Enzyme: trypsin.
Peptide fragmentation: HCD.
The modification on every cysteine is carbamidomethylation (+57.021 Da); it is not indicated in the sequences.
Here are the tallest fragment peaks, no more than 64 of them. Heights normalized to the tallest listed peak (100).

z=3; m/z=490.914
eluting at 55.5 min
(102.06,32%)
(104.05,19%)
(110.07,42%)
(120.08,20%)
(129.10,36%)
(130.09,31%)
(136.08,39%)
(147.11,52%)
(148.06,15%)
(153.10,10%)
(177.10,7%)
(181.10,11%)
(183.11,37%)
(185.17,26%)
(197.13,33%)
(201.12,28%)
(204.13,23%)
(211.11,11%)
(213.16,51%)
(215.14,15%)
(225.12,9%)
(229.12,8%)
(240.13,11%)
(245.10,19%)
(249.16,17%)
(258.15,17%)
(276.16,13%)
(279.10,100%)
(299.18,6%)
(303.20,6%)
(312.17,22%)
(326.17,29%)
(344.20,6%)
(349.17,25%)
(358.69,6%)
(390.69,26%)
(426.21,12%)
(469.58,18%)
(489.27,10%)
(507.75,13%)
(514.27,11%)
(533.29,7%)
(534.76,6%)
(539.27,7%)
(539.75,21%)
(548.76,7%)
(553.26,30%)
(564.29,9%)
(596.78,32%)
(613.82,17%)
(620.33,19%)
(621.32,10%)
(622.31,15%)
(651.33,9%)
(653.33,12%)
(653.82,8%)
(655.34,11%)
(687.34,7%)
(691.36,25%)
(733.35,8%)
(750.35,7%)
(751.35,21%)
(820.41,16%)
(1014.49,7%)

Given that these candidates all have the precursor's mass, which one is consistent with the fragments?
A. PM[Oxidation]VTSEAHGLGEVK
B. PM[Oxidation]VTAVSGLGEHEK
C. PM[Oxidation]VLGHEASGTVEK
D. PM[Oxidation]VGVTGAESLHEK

Final answer: C, PM[Oxidation]VLGHEASGTVEK. The b and y ions that match come to 6 for A, 6 for B, 18 for C and 6 for D.

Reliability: confident
Assigned peaks:
m/z 147.11: y1
m/z 110.07: immonium H
m/z 129.10: y1-18
m/z 102.06: immonium E
m/z 130.09: y1-17
m/z 326.17: b6^2+
m/z 390.69: b7^2+
m/z 691.36: y7
m/z 539.75: b11-18^2+
m/z 620.33: y6
m/z 104.05: immonium M
m/z 245.10: b2
m/z 469.58: prec-64^3+
m/z 258.15: y2-18
m/z 613.82: y12^2+
m/z 820.41: y8
m/z 276.16: y2
m/z 507.75: y10^2+
m/z 426.21: b8^2+
m/z 655.34: y13-64^2+
m/z 514.27: b5
m/z 181.10: b2-64
m/z 564.29: y11^2+
m/z 651.33: b6
m/z 687.34: y13^2+
m/z 533.29: y5
m/z 1014.49: y10
m/z 548.76: b11^2+